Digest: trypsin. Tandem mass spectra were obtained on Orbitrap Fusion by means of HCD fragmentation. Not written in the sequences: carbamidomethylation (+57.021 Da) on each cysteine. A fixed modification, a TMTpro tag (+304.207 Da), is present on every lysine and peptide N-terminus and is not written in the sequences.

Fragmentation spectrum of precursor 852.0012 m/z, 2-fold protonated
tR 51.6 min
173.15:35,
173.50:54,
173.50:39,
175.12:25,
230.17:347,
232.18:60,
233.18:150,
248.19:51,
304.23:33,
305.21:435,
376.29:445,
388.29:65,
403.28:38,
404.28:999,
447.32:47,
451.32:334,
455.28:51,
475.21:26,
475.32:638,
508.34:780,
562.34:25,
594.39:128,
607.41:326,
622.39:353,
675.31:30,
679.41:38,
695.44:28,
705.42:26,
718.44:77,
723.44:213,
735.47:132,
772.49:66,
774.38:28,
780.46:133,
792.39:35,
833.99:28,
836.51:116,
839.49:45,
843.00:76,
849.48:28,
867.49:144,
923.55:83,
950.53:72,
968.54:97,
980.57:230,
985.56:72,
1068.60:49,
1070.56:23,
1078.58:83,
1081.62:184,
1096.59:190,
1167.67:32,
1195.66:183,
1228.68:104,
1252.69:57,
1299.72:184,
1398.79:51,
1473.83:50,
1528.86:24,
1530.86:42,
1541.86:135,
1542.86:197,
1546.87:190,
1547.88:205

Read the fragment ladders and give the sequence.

Neutral precursor mass: 1701.988 Da, from m/z 852.0012 at charge 2+.

The y ions, taken from the C-terminus, build up from water plus a proton (19.018):
y1 451.32: +432.30 = K(+304.21)
y2 508.34: +57.02 = G
y3 607.41: +99.07 = V
y4 735.47: +128.06 = Q
y5 836.51: +101.04 = T
y6 923.55: +87.04 = S
y7 980.57: +57.02 = G
y8 1081.62: +101.05 = T
y9 1228.68: +147.06 = F
y10 1299.72: +71.04 = A
Difference between MH+ and the last y ion: 403.28 = V with the terminal +304.21

From the N-terminus, the b series, with one proton (1.007) as its origin:
b1 404.28: +403.27 = V with the terminal +304.21
b2 475.32: +71.04 = A
b3 622.39: +147.07 = F
b4 723.44: +101.05 = T
b5 780.46: +57.02 = G
b6 867.49: +87.03 = S
b7 968.54: +101.05 = T
b8 1096.59: +128.05 = Q
b9 1195.66: +99.07 = V
b10 1252.69: +57.03 = G
(MH+ - H2O) less the final b ion: 432.29 = K(+304.21)

VAFTGSTQVGK matches; calculated mass 1701.991 Da.

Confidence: confident, 99%
Peak labels: y1 (451.32), y2 (508.34), y3 (607.41), y4 (735.47), y5 (836.51), y6 (923.55), y7 (980.57), y8 (1081.62), y9 (1228.68), y10 (1299.72), b1 (404.28), b2 (475.32), b3 (622.39), b4 (723.44), b5 (780.46), b6 (867.49), b7 (968.54), b8 (1096.59), b9 (1195.66), b10 (1252.69), y4-NH3 (718.44), b4-H2O (705.42), b6-H2O (849.48), b7-H2O (950.53), b8-H2O (1078.58), a1 (376.29), a2 (447.32), a3 (594.39), a4 (695.44), a6 (839.49), a8 (1068.60), a9 (1167.67), p-H2O^2 (843.00), cleaved tag (305.21)